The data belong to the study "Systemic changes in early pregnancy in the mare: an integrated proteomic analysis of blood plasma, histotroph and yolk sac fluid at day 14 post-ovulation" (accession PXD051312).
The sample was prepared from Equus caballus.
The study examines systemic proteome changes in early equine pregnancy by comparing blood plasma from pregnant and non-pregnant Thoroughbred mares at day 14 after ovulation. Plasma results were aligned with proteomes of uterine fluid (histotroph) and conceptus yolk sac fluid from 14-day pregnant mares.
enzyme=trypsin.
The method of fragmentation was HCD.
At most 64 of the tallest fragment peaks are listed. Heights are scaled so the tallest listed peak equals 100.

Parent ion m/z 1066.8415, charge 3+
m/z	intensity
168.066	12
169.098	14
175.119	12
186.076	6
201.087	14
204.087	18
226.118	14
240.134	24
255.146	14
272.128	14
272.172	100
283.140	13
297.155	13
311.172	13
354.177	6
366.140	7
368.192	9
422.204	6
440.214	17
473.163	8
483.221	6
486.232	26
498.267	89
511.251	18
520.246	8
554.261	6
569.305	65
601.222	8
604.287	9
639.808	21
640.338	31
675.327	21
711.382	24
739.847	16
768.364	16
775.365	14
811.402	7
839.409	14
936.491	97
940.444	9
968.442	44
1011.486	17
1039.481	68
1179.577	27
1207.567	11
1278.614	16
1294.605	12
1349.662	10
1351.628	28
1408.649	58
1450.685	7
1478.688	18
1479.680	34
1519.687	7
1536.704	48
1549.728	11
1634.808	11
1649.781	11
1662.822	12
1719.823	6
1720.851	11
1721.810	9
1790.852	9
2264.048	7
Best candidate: AREEPGQAEAPAAAEALGAGGDNEPQAAAPEPR
Estimated probability: 99%
Other candidates: none found
Elemental formula: C132H208N42O51; Calculated monoisotopic mass: 3197.4974 Da; Explained intensity: 92%; Backbone bonds with an ion: 23 of 32; Protein's organism: Equus caballus; Observed mass: 3197.503 Da; Order not fixed by the main ion series: A1-E4, P5-Q7, P11-A12, N23-E24, P25-Q26, P30-E31
Assignments:
internal-AP	169.098
y1+	175.119
internal-AE	201.087
internal-PQ	226.118
internal-APA	240.134
y2-NH3+	255.146
y2+	272.172
b5-H2O++	283.140
internal-PQA	297.155
internal-APAA	311.172
internal-PGQA	354.177
internal-PQAA	368.192
internal-PAAAE	440.214
internal-PGQAE	483.221
b4+	486.232
y4+	498.267
internal-PAAAEA	511.251
b10++	520.246
internal-PGQAEA	554.261
y5+	569.305
b12++	604.287
b13++	639.808
y6+	640.338
b14++	675.327
y7+	711.382
b15++	739.847
b7+	768.364
b16++	775.365
a8+	811.402
b8+	839.409
y9+	936.491
a9+	940.444
b9+	968.442
a10+	1011.486
b10+	1039.481
y11+	1179.577
b12+	1207.567
b13+	1278.614
y12+	1294.605
b14+	1349.662
y13+	1351.628
y14+	1408.649
a15+	1450.685
b15+	1478.688
y15+	1479.680
y16-NH3+	1519.687
y16+	1536.704
b16+	1549.728
a17+	1634.808
y17+	1649.781
b17+	1662.822
b18+	1719.823
b19+	1790.852